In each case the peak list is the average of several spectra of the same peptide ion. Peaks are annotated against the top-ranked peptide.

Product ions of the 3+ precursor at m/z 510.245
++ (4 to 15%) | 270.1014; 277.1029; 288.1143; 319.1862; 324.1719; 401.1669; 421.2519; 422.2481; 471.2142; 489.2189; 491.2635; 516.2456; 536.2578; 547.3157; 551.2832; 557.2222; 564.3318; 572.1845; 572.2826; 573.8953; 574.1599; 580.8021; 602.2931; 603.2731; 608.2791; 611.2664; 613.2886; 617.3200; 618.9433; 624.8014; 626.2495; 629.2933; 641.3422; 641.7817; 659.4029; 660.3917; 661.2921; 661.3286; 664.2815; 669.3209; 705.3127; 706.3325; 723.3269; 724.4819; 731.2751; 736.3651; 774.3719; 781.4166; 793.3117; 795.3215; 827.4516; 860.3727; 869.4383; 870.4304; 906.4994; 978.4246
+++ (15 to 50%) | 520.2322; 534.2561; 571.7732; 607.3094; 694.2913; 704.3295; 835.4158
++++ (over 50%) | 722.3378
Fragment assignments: 421.2519: y3, 607.3094: y5, 722.3378: y6, 835.4158: y7, 611.2664: y10²⁺, 736.3651: y12²⁺, 534.2561: b5, 694.2913: b6, 704.3295: y6-H2O, 705.3127: y6-NH3, 978.4246: y8-NH3, 489.2189: y8-H2O²⁺, 516.2456: b5-H2O
Suggested sequence: GHLPEC[Carbamidomethyl]LN[Deamidated]GEFVR [0.99]
Mods: carbamidomethylation on C6 and deamidation on N8
Formula: C66H101N19O21S
Calculated monoisotopic mass: 1527.7140 Da
Bond coverage: 7 of 12

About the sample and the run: The sample originates from Zea mays. These are CID spectra.